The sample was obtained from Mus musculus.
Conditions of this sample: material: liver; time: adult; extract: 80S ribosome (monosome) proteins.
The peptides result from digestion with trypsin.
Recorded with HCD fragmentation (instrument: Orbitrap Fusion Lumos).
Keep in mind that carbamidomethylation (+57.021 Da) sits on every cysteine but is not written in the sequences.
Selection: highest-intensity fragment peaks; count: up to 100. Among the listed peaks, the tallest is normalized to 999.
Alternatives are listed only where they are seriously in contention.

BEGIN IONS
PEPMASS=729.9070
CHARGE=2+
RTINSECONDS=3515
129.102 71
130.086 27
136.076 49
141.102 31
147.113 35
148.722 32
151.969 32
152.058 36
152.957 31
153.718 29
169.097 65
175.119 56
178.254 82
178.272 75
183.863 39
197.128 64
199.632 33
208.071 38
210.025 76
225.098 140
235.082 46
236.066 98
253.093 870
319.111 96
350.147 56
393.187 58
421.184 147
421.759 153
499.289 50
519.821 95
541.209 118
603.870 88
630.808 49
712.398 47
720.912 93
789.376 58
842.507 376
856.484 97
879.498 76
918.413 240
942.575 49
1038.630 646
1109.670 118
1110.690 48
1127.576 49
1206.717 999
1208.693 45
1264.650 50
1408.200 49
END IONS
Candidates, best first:
1. DHPAPVPGLLSLSR	90%
Mods: none | Calculated monoisotopic mass: 1457.7991 Da | Precursor mass error: +0.3 ppm | Explained intensity: 68% | Cleavages seen: 5 of 13 | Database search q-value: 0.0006 | Protein's organism: Mus musculus | Precursor neutral mass: 1457.799 Da | Residues whose order the peaks leave open: D1-H2, P5-V6, P7-S13
Peak assignments: 175.119: y1 | 842.507: y8 | 421.759: y8++ | 1038.630: y10 | 519.821: y10++ | 1109.670: y11 | 1206.717: y12 | 603.870: y12++ | 253.093: b2 | 350.147: b3 | 421.184: b4 | 235.082: b2-H2O | 225.098: a2 | 393.187: a4 | 720.912: parent-H2O++ | 141.102: PA-CO internal | 169.097: PA internal | 197.128: PV internal